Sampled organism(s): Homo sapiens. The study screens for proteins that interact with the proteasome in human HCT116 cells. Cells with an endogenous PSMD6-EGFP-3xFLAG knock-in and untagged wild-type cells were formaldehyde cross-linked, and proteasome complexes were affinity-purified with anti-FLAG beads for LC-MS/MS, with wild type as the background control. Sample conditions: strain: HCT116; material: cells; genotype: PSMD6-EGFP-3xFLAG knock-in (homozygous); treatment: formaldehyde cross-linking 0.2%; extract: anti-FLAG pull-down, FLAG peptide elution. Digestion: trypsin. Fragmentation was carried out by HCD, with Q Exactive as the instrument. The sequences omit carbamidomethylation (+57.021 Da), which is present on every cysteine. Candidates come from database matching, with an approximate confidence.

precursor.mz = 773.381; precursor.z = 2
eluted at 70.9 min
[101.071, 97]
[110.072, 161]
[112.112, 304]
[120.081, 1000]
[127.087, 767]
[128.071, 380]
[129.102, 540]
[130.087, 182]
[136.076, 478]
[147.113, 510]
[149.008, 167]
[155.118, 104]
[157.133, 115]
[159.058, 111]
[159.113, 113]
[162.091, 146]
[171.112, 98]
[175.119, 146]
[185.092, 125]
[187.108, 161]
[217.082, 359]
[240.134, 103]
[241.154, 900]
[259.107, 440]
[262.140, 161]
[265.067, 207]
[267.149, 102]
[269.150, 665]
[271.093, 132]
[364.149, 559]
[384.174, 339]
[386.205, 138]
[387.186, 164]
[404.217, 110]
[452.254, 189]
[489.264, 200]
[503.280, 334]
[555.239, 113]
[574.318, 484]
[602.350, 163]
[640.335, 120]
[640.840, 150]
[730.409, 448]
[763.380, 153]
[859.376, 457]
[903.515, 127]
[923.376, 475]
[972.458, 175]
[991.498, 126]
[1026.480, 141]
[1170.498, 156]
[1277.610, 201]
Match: [Delta:H(2)C(2)]-IEDGNNFGVAVQEK (prob. 0.85)
PTMs: an acetaldehyde adduct on the N-terminus; Monoisotopic mass: 1544.7471 Da; Share of listed intensity explained: 48%; Cleavages seen: 8 of 13; From protein: Proteasome activator complex subunit 1 (PSME1, Q06323); Observed mass: 1544.747 Da
Identified fragments: imm(Q) (101.071) | a1 (112.112) | imm(F) (120.081) | y1-18 (129.102) | y1-17 (130.087) | y1 (147.113) | int VA (171.112) | a2 (241.154) | b2 (269.150) | b3 (384.174) | y3-18 (386.205) | y3-17 (387.186) | y3 (404.217) | y4 (503.280) | b5 (555.239) | y5 (574.318) | y7 (730.409) | b9 (972.458) | y12 (1277.610)